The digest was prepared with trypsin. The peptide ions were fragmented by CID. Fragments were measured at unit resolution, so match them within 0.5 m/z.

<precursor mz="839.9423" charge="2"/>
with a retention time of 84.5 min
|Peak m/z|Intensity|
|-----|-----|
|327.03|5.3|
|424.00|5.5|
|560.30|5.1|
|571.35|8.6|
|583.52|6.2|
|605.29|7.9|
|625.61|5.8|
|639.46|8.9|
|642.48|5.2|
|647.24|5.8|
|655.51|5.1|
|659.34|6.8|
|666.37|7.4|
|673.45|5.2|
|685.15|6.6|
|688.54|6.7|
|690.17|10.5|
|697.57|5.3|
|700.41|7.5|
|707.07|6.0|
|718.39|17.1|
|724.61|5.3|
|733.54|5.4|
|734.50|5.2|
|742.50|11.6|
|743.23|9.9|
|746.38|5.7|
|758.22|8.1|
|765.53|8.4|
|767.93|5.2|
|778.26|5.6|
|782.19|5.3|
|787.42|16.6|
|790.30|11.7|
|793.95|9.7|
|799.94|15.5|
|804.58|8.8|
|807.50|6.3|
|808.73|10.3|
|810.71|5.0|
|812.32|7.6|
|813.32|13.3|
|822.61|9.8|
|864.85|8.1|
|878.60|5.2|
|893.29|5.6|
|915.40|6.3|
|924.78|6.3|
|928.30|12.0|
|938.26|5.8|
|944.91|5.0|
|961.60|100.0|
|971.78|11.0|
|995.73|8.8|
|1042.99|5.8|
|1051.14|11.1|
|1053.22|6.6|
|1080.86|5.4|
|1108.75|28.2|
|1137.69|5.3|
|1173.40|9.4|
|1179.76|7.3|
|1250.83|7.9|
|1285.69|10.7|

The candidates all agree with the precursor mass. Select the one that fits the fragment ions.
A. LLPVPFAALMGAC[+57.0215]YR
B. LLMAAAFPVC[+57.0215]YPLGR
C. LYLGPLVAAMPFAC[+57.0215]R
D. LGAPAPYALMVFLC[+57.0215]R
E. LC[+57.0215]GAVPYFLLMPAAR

B - LLMAAAFPVC[+57.0215]YPLGR.

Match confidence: firm, 99%
Peak labels:
961.60 → y8
1108.75 → y9
718.39 → b7
571.35 → b6
765.53 → y6
1250.83 → y11
605.29 → y5
700.41 → b7-H2O
1179.76 → y10